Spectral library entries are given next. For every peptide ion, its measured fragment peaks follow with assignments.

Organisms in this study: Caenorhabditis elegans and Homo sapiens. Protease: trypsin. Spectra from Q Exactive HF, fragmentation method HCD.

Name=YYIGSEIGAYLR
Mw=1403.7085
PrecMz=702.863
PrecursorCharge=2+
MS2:
{101.071, 3%}
{105.066, 3%}
{110.072, 6%}
{120.081, 11%}
{129.103, 4%}
{130.087, 4%}
{136.064, 3%}
{136.067, 2%}
{136.076, 100%} (imm Y)
{141.102, 5%}
{143.118, 2%} (internal IG-CO)
{147.113, 5%}
{159.092, 2%}
{169.134, 3%}
{171.113, 5%} (internal IG)
{173.129, 2%}
{175.087, 3%}
{175.119, 16%} (y(1))
{183.114, 2%}
{197.129, 4%}
{199.181, 3%}
{201.123, 2%}
{211.144, 2%}
{215.103, 2%}
{216.098, 8%}
{217.082, 2%} (internal SE)
{232.141, 4%}
{233.130, 3%}
{242.149, 3%} (internal IGA)
{243.134, 2%} (internal EI)
{249.160, 11%} (internal YI-CO)
{258.145, 4%} (internal IGS)
{261.124, 2%}
{271.176, 3%} (y(2)-NH3)
{272.175, 2%}
{276.157, 2%}
{277.155, 4%} (internal YI)
{288.205, 4%} (y(2))
{292.129, 3%} (internal GAY)
{299.139, 100%} (a(2))
{302.116, 2%}
{302.727, 2%}
{327.134, 38%} (b(2))
{361.217, 2%}
{369.178, 3%}
{387.188, 3%} (internal IGSE)
{405.217, 2%}
{428.285, 4%}
{440.218, 2%} (b(3))
{451.264, 3%} (y(3))
{562.303, 2%} (y(5)-NH3)
{579.326, 24%} (y(5))
{580.322, 2%}
{587.367, 3%}
{692.409, 18%} (y(6))
{821.446, 7%} (y(7))
{908.489, 11%} (y(8))
{947.492, 5%} (y(9)-H2O)
{959.499, 2%}
{965.507, 66%} (y(9))
{1058.581, 2%}
{1060.566, 2%} (y(10)-H2O)
{1078.590, 46%} (y(10))
{1241.657, 2%} (y(11))
Estimated confidence: 99%